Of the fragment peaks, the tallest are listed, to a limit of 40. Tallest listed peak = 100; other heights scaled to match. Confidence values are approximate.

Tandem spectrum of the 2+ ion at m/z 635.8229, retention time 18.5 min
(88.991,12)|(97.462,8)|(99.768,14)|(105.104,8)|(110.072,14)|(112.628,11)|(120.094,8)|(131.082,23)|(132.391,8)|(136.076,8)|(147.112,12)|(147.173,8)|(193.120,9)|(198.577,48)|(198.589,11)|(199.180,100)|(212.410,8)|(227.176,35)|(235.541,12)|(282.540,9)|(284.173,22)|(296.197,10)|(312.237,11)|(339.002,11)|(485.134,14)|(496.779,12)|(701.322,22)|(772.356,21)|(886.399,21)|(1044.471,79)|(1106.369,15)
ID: LLSANASNSEHK 99%
Mods: none; Molecular formula: C52H87N17O20; Calculated monoisotopic mass: 1269.6313 Da; Mass error: -0.1 ppm; Cleavages seen: 6 of 11; Protein: N-acetylglucosamine-6-phosphate deacetylase (G4LVB5); Residues: 379-390; Stretches of unproven order: S3-A4, S7-E10
Peak identities:
m/z 110.072: Imm-H
m/z 147.112: y1
m/z 199.180: a2
m/z 227.176: b2
m/z 284.173: y2
m/z 296.197: b3-18
m/z 701.322: y6
m/z 772.356: y7
m/z 886.399: y8
m/z 1044.471: y10

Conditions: Material from Schistosoma mansoni was analysed. Sample details: material: esophageal fragment; time: adult, 45 days after mouse infection. Enzymatic digestion was performed using trypsin.